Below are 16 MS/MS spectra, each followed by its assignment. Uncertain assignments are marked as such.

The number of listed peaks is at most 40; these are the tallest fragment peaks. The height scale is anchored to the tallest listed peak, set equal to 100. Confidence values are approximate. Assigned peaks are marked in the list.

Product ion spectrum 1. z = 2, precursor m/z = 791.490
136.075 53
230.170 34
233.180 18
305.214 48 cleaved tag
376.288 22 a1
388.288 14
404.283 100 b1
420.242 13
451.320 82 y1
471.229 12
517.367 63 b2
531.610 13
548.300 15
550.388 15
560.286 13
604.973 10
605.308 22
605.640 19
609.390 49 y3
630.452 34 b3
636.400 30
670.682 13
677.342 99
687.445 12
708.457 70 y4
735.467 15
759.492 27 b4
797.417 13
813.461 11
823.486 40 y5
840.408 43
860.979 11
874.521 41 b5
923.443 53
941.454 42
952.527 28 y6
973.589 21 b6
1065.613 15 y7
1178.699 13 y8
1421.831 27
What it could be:
1. [TMTpro]-VIIEN[Deamidated]VGTK[TMTpro] (99%)
Formula: C59[13C]14H126N12[15N]4O21

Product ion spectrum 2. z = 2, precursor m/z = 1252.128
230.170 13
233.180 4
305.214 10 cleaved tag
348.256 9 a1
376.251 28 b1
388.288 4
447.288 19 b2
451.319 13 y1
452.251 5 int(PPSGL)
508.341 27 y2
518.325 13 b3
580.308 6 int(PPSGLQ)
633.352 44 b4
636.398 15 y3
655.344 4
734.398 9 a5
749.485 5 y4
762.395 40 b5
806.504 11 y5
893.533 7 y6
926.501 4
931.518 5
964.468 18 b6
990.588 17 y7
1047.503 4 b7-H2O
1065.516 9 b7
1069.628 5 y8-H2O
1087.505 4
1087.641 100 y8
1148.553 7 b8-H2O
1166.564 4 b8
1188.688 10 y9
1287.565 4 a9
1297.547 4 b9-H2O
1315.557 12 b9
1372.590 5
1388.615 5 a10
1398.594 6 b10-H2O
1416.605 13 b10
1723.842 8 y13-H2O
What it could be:
1. [+304.2071]-AAADEW[+15.9949]TTC[+45.9877]TPPSGLQGK[+304.2071] (40%)

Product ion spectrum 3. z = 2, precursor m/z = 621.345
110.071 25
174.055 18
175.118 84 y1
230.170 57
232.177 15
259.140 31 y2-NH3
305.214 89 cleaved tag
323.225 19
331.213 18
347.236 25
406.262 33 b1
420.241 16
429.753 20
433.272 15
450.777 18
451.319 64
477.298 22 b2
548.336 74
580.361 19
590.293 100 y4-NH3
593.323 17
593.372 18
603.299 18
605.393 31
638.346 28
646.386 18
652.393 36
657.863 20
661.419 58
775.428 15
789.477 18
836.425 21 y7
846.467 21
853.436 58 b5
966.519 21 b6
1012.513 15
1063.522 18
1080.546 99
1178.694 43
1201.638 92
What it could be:
1. [TMTpro]-TATGW[Dioxidation]LTR (90%)
Formula: C48[13C]7H89N13[15N]2O17

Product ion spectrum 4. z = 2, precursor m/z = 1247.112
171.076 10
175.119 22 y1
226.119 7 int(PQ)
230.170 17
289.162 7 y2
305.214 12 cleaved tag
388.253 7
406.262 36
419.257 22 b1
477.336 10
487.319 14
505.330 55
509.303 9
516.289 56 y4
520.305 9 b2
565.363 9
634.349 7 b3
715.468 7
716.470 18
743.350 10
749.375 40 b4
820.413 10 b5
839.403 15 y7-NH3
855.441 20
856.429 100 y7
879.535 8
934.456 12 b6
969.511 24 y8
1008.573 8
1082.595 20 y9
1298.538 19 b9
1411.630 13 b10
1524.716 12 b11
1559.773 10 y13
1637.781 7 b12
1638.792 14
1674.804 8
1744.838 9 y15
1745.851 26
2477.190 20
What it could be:
1. [+304.2071]-NTNDANSC[+45.9877]QIIIPQN[+0.9840]QVNR (90%)

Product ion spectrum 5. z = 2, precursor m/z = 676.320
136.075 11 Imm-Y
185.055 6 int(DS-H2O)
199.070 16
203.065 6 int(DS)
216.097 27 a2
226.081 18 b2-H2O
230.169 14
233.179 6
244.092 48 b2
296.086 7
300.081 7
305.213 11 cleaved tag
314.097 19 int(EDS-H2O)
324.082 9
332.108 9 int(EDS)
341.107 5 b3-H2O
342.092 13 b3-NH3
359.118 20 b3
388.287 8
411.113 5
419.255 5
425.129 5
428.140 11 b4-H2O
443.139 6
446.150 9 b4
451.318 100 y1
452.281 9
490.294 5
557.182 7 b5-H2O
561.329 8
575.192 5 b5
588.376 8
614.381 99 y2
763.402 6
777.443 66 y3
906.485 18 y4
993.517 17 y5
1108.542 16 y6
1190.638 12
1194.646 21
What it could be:
1. NEDSEYYK[TMTpro] (99%)
Formula: C53[13C]7H87N11[15N]2O22

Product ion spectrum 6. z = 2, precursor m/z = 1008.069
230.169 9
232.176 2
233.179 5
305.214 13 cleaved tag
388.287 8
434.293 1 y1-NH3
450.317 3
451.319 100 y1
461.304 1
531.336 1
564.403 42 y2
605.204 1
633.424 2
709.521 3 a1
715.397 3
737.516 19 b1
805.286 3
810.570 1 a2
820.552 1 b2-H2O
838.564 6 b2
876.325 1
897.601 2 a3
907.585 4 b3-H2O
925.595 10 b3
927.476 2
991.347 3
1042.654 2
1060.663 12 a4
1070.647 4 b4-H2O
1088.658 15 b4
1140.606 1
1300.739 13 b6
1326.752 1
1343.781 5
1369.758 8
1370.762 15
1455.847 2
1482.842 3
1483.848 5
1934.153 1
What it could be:
1. [+304.2071]-K[+304.2071]TSYPDC[+45.9877]IK[+304.2071] selected as M+2 (75%)

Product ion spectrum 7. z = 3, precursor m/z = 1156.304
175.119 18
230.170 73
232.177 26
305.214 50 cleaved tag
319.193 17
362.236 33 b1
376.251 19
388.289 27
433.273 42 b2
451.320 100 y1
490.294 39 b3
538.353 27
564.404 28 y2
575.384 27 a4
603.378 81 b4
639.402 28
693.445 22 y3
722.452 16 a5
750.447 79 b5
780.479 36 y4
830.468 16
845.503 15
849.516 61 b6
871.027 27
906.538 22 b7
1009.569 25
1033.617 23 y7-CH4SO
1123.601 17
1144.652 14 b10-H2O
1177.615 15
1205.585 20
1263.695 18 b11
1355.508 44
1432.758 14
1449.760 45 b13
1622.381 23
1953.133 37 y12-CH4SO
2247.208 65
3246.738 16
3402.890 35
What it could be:
1. [TMTpro]-GAGLFVGQAGTADPDK[TMTpro]FQGM[Oxidation]ISELK[TMTpro] selected as M+1 (80%)
2. [TMTpro]-GAGLFVGQAGTADP[Oxidation]DK[TMTpro]FQGMISELK[TMTpro] selected as M+1 (15%)
Localization is not certain.

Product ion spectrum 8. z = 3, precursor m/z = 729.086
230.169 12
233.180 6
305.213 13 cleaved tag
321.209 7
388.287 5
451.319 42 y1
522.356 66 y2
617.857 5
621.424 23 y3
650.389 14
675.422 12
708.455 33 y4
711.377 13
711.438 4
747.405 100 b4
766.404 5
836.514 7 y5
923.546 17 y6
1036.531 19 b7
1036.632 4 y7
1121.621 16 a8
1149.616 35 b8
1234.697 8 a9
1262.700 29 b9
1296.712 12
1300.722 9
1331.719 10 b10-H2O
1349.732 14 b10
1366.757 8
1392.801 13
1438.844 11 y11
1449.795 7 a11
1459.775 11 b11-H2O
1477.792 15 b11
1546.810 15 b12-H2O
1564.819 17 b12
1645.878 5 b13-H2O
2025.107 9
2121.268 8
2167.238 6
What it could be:
1. [TMTpro]-RGNN[Deamidated]TTSLLSQSVAK[TMTpro] (75%)
2. [TMTpro]-RGN[Deamidated]NTTSLLSQSVAK[TMTpro] (20%)
Localization is not certain.

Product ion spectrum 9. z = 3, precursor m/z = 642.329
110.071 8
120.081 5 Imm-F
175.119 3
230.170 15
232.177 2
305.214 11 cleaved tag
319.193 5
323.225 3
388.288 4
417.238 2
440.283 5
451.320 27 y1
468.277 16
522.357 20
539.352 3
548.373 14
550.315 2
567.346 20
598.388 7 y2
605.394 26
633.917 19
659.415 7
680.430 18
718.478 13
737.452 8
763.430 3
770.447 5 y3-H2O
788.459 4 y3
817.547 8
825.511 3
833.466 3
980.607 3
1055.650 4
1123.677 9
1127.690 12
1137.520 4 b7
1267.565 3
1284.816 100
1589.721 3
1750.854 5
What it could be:
1. [TMTpro]-NM[Oxidation]QNAEEW[Trp->Kynurenin]FK[TMTpro] (40%)

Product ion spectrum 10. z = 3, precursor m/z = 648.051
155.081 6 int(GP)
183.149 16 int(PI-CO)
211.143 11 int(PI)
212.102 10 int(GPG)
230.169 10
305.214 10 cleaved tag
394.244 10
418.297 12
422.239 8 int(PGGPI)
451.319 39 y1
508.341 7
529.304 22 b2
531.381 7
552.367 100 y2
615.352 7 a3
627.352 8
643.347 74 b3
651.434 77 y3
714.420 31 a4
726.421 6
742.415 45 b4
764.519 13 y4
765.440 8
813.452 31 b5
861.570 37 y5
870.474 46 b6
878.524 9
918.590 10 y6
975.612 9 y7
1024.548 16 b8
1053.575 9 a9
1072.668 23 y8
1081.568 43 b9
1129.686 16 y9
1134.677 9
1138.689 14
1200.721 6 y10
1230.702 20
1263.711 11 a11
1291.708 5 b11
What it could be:
1. [TMTpro]-AH[Oxidation]NVAGPGGPIVTK[TMTpro] (75%)

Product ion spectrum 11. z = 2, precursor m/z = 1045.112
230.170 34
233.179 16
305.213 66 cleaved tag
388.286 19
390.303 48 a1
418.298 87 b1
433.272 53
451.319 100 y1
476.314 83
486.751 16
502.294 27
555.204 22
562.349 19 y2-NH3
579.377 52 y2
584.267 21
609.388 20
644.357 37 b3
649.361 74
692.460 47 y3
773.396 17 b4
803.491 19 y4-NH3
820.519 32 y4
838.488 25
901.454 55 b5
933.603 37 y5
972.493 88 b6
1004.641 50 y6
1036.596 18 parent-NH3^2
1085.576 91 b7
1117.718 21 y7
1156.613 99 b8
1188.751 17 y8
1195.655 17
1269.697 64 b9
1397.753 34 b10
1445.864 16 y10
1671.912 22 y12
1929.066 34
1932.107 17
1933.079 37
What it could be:
1. [TMTpro]-IED[Dehydrated]EQALALQLQK[TMTpro] (55%)
2. [TMTpro]-IE[Dehydrated]DEQALALQLQK[TMTpro] (35%)
Localization is not certain.

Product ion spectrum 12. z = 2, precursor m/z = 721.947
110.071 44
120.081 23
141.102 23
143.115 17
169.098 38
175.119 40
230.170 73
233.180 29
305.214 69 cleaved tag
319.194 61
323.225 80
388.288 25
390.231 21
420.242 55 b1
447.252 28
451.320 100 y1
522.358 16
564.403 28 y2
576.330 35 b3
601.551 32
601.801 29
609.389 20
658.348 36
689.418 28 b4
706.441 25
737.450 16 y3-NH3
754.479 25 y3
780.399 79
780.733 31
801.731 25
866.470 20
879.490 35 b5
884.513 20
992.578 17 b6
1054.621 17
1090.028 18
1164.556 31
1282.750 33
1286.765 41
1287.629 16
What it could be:
1. [TMTpro]-DVGIW[Trp->Kynurenin]LK[TMTpro] (90%)
Formula: C55[13C]14H113N11[15N]4O17

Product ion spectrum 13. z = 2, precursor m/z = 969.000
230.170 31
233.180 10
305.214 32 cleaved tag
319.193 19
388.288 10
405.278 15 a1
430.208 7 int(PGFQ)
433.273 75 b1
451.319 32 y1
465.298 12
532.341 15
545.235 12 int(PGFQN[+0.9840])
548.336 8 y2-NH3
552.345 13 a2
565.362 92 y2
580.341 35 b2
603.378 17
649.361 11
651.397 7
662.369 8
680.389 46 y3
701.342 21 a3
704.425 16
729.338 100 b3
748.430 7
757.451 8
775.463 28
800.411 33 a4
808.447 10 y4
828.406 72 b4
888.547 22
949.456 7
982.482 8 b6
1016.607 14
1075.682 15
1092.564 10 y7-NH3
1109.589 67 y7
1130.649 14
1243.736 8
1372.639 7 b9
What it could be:
1. [+304.2071]-QFC[+45.9877]VPGFQN[+0.9840]NK[+304.2071] (90%)

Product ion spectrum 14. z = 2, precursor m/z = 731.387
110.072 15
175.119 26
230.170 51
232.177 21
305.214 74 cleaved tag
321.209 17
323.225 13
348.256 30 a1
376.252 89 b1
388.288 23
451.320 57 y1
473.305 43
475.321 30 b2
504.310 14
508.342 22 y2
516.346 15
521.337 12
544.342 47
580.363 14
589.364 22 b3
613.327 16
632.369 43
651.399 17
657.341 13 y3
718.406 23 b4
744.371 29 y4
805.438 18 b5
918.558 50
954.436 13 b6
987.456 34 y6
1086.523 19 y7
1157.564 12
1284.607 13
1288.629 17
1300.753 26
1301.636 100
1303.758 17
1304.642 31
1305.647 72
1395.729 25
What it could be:
1. [+304.2071]-AVNESC[+45.9877]GK[+304.2071] (90%)

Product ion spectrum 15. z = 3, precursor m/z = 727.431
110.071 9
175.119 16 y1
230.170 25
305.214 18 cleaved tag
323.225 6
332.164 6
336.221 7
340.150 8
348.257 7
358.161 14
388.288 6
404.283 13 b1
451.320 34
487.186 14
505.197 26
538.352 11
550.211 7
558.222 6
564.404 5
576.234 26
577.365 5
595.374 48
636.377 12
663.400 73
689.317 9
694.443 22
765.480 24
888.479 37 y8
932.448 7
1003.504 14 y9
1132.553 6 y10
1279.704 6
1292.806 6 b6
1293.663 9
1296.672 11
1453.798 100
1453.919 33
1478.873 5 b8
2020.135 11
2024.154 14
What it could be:
1. [TMTpro]-VVK[TMTpro]LEN[Deamidated]GEIETIAR (90%)
Formula: C84[13C]14H168N20[15N]4O30

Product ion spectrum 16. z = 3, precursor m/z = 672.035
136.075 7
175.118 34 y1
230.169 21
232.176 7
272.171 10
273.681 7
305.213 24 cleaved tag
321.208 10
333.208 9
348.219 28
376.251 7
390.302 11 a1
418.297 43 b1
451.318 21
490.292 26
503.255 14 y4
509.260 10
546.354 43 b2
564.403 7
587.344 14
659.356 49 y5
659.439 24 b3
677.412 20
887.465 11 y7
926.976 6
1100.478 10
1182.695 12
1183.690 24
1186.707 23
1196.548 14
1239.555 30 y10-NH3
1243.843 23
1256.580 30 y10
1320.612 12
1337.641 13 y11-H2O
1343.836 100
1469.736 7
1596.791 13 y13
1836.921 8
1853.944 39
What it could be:
1. [TMTpro]-IQLVE[Dehydrated]EELDRAQER (30%)
2. [TMTpro]-IQLVEE[Dehydrated]ELDRAQER (30%)
3. [TMTpro]-IQLVEEE[Dehydrated]LDRAQER (30%)
Localization is not certain.

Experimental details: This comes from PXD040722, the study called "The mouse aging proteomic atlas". In terms of species, the sample is from Mus musculus. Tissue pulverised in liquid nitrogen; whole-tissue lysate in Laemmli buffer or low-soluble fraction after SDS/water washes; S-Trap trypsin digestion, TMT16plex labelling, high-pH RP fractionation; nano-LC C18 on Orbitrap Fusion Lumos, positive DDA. Enzymatic digestion was performed using trypsin. The measurements were made on Orbitrap Fusion Lumos.